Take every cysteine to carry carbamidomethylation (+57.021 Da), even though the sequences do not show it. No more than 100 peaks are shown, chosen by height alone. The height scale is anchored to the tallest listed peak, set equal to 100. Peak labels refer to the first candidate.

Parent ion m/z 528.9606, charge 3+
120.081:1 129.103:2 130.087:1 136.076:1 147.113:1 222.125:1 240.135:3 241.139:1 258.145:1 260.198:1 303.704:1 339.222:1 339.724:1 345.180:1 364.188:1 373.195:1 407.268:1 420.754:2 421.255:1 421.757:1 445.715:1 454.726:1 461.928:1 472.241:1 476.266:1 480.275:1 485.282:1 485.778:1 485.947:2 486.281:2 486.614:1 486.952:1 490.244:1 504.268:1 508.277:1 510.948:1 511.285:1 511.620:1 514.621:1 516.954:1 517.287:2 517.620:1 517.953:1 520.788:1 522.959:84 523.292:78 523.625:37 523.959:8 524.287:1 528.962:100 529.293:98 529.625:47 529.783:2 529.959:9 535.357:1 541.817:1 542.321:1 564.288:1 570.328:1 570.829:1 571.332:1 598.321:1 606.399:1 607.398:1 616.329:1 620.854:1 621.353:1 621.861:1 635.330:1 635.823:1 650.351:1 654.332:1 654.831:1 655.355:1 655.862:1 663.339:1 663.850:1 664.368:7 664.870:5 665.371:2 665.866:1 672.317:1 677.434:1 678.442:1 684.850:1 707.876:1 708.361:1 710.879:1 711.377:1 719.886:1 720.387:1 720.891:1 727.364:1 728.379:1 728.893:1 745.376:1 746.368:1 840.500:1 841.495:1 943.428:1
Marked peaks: 147.113 = y1; 260.198 = y2; 407.268 = y3; 535.357 = y4; 606.399 = y5; 303.704 = y5^2; 677.434 = y6; 339.222 = y6^2; 840.500 = y7; 420.754 = y7^2; 485.282 = y8^2; 541.817 = y9^2; 570.328 = y10^2; 620.854 = y11^2; 664.368 = y12^2; 485.947 = y13^3; 258.145 = b2; 345.180 = b3; 616.329 = b6; 745.376 = b7; 373.195 = b7^2; 454.726 = b8^2; 490.244 = b9^2; 663.339 = b12^2; 719.886 = b13^2; 129.103 = y1-H2O; 130.087 = y1-NH3; 476.266 = y8-H2O^2; 655.355 = y12-H2O^2; 240.135 = b2-H2O; 598.321 = b6-H2O; 727.364 = b7-H2O; 364.188 = b7-H2O^2; 445.715 = b8-H2O^2; 654.332 = b12-H2O^2; 710.879 = b13-H2O^2; 522.959 = prec-H2O^3; 528.962 = prec^3; 120.081 = immonium F; 136.076 = immonium Y; 241.139 = b2-H2O 13C; 339.724 = y6^2 13C; 421.255 = y7^2 13C; 421.757 = y7^2 13C2; 486.281 = y13^3 13C; 486.614 = y13^3 13C2; 486.952 = y13^3 13C3; 523.292 = prec-H2O^3 13C; 523.625 = prec-H2O^3 13C2; 523.959 = prec-H2O^3 13C3; 529.293 = prec^3 13C; 529.625 = prec^3 13C2; 529.959 = prec^3 13C3; 542.321 = y9^2 13C; 570.829 = y10^2 13C; 571.332 = y10^2 13C2; 607.398 = y5 13C; 621.353 = y11^2 13C; 621.861 = y11^2 13C2; 654.831 = b12-H2O^2 13C; 655.862 = y12-H2O^2 13C; 664.870 = y12^2 13C; 665.371 = y12^2 13C2; 678.442 = y6 13C; 711.377 = b13-H2O^2 13C; 720.387 = b13^2 13C; 720.891 = b13^2 13C2
Ranked matches:
1. EKSTGLEYAAKFIK: probable, 90%
Mods: none; Calculated mass: 1583.8559 Da; Explained intensity: 98%; Bond coverage: 13 of 13; Residues the ladder does not order: none

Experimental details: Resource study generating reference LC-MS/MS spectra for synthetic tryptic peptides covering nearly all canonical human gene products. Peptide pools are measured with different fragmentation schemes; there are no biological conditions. The sample: run type: standard. Fragmented using HCD. The peptides are synthetic standards.